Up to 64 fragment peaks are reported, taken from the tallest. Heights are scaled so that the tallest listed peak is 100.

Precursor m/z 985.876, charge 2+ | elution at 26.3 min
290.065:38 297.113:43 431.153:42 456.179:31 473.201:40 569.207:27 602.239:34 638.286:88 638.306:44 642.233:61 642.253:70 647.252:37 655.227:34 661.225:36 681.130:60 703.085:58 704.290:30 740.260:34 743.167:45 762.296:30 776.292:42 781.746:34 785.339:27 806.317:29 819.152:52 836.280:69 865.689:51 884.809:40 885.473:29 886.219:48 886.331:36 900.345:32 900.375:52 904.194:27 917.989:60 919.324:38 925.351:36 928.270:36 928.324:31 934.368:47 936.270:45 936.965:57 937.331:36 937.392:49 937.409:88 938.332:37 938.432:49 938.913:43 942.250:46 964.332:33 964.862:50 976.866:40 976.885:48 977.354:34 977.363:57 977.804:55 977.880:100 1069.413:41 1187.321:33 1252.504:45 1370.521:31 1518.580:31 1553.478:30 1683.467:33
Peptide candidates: {"QTGGEEGDGASGYDAY[Phospho]WK": 0.90}
Modified residues: phosphorylation on Y16
Elemental formula: C81H112N21O35P
Share of listed intensity explained: 14%
Bonds covered: 6 of 17
Protein match: Zinc finger protein 330 (ZNF330, Q9Y3S2)
Taxon: Homo sapiens
Labelled peaks: b5-NH3 456.18, b5 473.20, b6 602.24, b7-NH3 642.23, y4 647.25, y5 762.30, y6 925.35, precursor-H2O^2 976.87, precursor-NH3^2 977.36, y8 1069.41

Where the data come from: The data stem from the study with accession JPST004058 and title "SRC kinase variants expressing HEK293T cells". Origin (species): Homo sapiens. Conditions of this sample: strain: HEK293T; material: cell lysate; extract: TiO2 phosphopeptide enrichment. The enzyme used for digestion was trypsin.